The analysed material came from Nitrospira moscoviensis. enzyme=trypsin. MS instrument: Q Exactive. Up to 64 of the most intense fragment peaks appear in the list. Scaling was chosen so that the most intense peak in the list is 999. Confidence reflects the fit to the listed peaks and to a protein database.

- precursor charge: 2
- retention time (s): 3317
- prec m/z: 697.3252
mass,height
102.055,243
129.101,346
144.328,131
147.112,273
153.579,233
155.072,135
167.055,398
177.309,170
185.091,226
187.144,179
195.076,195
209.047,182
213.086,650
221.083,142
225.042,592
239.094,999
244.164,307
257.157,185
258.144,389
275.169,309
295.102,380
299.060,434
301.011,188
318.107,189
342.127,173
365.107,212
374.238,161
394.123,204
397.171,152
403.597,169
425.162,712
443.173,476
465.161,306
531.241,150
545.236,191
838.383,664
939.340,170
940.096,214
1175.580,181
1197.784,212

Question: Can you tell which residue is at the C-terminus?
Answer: K, lysine.

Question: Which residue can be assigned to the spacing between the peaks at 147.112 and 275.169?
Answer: The match is glutamine (Q): gap 128.057, residue mass 128.059.

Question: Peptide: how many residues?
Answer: It has 12 residues.

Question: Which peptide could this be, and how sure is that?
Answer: (-17.03)-QTETIDYDAVQK
ID confidence: 0.99

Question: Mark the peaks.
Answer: 147.112 -> y1; 275.169 -> y2; 374.238 -> y3; 838.383 -> y7; 213.086 -> b2; 342.127 -> b3; 443.173 -> b4; 129.101 -> y1-H2O; 257.157 -> y2-H2O; 258.144 -> y2-NH3; 195.076 -> b2-H2O; 425.162 -> b4-H2O; 185.091 -> a2; 394.123 -> int DYD; 465.161 -> int DYDA; 102.055 -> imm E